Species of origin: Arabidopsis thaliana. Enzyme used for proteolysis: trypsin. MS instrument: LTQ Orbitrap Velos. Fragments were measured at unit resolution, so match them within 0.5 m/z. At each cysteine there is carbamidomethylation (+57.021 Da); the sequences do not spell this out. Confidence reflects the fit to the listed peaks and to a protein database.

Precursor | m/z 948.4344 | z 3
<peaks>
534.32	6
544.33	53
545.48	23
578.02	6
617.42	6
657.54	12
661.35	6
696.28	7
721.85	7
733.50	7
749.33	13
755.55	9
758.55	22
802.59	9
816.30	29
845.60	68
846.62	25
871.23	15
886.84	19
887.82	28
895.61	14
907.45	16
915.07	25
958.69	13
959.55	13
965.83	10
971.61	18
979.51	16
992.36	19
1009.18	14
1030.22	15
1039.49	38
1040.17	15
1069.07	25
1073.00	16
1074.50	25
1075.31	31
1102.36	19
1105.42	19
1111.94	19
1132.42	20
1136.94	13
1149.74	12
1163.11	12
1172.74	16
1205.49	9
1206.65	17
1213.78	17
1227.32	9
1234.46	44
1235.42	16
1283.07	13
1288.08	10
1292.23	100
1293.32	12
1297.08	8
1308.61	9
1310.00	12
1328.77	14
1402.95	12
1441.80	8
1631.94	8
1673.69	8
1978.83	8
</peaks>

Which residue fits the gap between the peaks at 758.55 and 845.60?
The difference is 87.05, which corresponds to serine (S), residue mass 87.03.

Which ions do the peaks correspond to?
544.33 (y4) | 657.54 (y5 +I) | 758.55 (y6 +T) | 845.60 (y7 +S) | 958.69 (y8 +L) | 1172.74 (y10 +TL) | 1402.95 (y12 +DD) | 816.30 (y14^2+ +DI) | 1039.49 (y17^2+ +WIF) | 1074.50 (y18^2+ +A) | 1132.42 (y19^2+ +D) | 1234.46 (y21^2+ +GM(+15.99)) | 915.07 (y23^3+ +CD) | 696.28 (b6) | 1441.80 (b12) | 886.84 (b15^2+ +DDT) | 578.02 (y10-18^2+) | 1030.22 (y17-18^2+) | 749.33 (b7-18) | 545.48 (y4 13C) | 846.62 (y7 13C)

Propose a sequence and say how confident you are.
TCDGM(+15.99)DAWIFDIDDTLLSTIPYHK [firm, 99%]

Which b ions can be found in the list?
b6, b12 and b15.

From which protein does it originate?
Cellulose synthase (AT9943_LOCUS21233, A0A7G2FHE6), residues 115 to 138 (shared; other genes: 2).